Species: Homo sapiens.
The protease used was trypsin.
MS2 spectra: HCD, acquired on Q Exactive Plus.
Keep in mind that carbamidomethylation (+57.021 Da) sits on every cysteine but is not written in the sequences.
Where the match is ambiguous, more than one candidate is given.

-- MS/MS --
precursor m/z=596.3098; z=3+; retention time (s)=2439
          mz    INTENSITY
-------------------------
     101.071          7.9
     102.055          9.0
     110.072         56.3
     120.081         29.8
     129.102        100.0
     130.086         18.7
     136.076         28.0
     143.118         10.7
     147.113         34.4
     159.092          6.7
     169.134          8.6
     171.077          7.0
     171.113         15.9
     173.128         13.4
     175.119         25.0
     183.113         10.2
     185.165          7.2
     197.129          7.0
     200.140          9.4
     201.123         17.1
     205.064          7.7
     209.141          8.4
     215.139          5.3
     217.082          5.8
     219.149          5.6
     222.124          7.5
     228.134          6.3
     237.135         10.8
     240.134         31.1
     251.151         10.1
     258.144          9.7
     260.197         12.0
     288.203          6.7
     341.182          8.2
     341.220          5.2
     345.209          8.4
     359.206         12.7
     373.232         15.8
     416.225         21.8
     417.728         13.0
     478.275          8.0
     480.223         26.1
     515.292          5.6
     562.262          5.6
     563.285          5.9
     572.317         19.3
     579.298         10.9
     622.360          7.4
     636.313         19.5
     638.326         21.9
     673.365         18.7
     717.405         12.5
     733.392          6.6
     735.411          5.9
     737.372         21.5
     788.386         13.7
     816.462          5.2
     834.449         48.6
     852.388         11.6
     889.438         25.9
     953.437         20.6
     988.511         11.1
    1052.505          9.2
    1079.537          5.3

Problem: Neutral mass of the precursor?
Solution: 1785.908 Da = 3 × (m/z − 1.00728).

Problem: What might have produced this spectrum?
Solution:
#1 EKNLLHVTDTGVGM[Oxidation]TR | 0.99

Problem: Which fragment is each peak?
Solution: a1 = 102.055 | immonium H = 110.072 | y1 = 175.119 | b2-H2O = 240.134 | b2 = 258.144 | NLL internal = 341.220 | b6-H2O²⁺ = 359.206 | y4-CH4SO = 416.225 | NLLH internal = 478.275 | y4 = 480.223 | y5-CH4SO = 515.292 | y5-NH3 = 562.262 | y6-CH4SO = 572.317 | y5 = 579.298 | y6 = 636.313 | y7-CH4SO = 673.365 | b6-H2O = 717.405 | b6 = 735.411 | y8-CH4SO = 788.386 | y8 = 852.388 | y9-CH4SO = 889.438 | y9 = 953.437 | y10-CH4SO = 988.511 | y10 = 1052.505

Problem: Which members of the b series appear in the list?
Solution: b2 and b6.